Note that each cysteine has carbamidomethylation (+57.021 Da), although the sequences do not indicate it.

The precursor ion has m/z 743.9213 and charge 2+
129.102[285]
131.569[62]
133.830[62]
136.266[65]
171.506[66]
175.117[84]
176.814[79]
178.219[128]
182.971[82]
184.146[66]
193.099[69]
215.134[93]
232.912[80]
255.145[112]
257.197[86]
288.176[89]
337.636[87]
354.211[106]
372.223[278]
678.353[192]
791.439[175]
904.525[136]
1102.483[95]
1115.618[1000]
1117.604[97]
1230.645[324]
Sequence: KKDPNIILNFER
Estimated confidence: confident
Elemental formula: C67H111N19O19; Theoretical neutral mass: 1485.8304 Da; Mass error: -1.6 ppm; Bonds covered: 6 of 11; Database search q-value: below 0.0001; From protein: Copper resistance protein CopD (Fjoh_4061, A5FCK7); Protein positions: 36-47; Precursor neutral mass: 1485.828 Da
Peak identities: 175.117 is y1, 678.353 is y5, 791.439 is y6, 904.525 is y7, 1115.618 is y9, 1230.645 is y10, 257.197 is b2, 372.223 is b3, 354.211 is b3-H2O

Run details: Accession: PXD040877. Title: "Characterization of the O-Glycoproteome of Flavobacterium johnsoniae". This one is from Flavobacterium johnsoniae UW101. Sample details: strain: UW101; extract: SDS-PAGE gel bands, trypsin digest. Cleaved with trypsin. Instrument for these spectra: Orbitrap Fusion Lumos.